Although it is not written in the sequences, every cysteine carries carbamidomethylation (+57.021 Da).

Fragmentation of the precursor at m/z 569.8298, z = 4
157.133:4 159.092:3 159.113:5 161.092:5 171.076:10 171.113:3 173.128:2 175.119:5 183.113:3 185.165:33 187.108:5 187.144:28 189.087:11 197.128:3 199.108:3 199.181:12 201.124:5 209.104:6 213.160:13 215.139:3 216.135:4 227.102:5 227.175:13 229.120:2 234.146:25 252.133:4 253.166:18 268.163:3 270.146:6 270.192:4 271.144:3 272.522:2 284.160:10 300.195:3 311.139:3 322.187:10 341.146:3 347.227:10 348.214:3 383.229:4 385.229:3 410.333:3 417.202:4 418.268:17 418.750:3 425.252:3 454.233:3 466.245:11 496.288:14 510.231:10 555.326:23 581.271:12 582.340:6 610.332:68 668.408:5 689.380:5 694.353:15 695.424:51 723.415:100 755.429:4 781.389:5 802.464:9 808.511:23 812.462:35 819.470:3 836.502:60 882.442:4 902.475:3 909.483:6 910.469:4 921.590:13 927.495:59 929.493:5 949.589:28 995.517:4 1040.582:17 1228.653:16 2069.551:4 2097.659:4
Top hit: LRPENLLLVSTLDGSLHALSK, 99%
Modified residues: none; Molecular formula: C101H174N28O31; Error: +0.0 ppm; Explained intensity: 81%; Bonds covered: 16 of 20; Species: Homo sapiens; Observed mass: 2275.290 Da; Residues whose order the peaks leave open: L1-R2, P3-E4, S10-T11, S20-K21
Ion assignments: 159.113 = VS-CO internal, 161.092 = ST-CO internal, 171.076 = ST-H2O internal, 175.119 = b3-H2O++, 185.165 = LV-CO internal, 187.108 = VS internal, 187.144 = TL-CO internal, 189.087 = ST internal, 197.128 = TL-H2O internal, 199.108 = PE-CO internal, 199.181 = LL-CO internal, 201.124 = y4-NH3++, 209.104 = HA internal, 213.160 = LV internal, 215.139 = TL internal, 216.135 = y2-H2O+, 227.102 = PE internal, 227.175 = LL internal, 229.120 = LD internal, 234.146 = y2+, 253.166 = b2-NH3+, 270.192 = b2+, 322.187 = LHA internal, 341.146 = PEN internal, 347.227 = y3+, 417.202 = STLD internal, 418.268 = y4+, 418.750 = b7++, 454.233 = PENL internal, 496.288 = b4+, 555.326 = y5+, 582.340 = a5+, 610.332 = b5+, 668.408 = y6+, 695.424 = a6+, 723.415 = b6+, 755.429 = y7+, 812.462 = y8+, 819.470 = b7-NH3+, 836.502 = b7+, 909.483 = y9-H2O+, 910.469 = y9-NH3+, 921.590 = a8+, 927.495 = y9+, 949.589 = b8+, 1040.582 = y10+, 1228.653 = y12+

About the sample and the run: Sample: Homo sapiens. Recorded for this sample: material: colon mucosa biopsy; clinical group: rheumatoid arthritis, gastrointestinal healthy; method: label-free LC-MS/MS, Q Exactive Plus, positive DDA. Precursor fragmentation: HCD.